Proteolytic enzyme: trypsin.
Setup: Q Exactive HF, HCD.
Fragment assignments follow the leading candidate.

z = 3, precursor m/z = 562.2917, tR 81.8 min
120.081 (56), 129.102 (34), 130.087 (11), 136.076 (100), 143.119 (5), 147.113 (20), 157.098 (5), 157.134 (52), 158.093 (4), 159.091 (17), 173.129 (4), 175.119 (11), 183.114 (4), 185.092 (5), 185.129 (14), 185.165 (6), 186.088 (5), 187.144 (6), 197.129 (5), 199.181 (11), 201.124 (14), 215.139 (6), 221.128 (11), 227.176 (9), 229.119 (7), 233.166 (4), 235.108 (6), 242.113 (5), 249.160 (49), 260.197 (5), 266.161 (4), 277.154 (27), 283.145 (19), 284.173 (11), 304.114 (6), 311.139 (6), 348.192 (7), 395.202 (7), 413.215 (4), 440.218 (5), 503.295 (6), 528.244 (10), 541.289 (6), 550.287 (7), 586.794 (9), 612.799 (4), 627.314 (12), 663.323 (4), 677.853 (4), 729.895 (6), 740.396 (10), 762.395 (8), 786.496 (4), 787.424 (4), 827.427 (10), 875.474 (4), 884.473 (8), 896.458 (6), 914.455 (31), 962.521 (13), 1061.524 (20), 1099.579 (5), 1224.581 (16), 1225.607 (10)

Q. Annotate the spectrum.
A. 147.113 y1 +K | 284.173 y2 +H | 413.215 y3 +E | 528.244 y4 +D | 627.314 y5 +V | 740.396 y6 +L | 827.427 y7 +S | 914.455 y8 +S | 1061.524 y9 +F | 1224.581 y10 +Y | 612.799 y10 2+ | 185.129 b2 +AL | 348.192 b3 +Y | 129.102 y1-H2O | 130.087 y1-NH3 | 266.161 y2-H2O | 395.202 y3-H2O | 157.134 a2 | 173.129 internal-SL-CO | 183.114 internal-SL-H2O | 201.124 internal-SL | 235.108 internal-FS | 249.160 internal-LY-CO | 277.154 internal-LY | 283.145 internal-YF-CO | 311.139 internal-YF | 440.218 internal-YIY | 120.081 F immonium | 136.076 Y immonium

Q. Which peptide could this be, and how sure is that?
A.
1) ALYIYFSSLVDEHK (99%)

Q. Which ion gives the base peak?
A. What appears at m/z 136.076 is Y immonium, namely the immonium ion of tyrosine.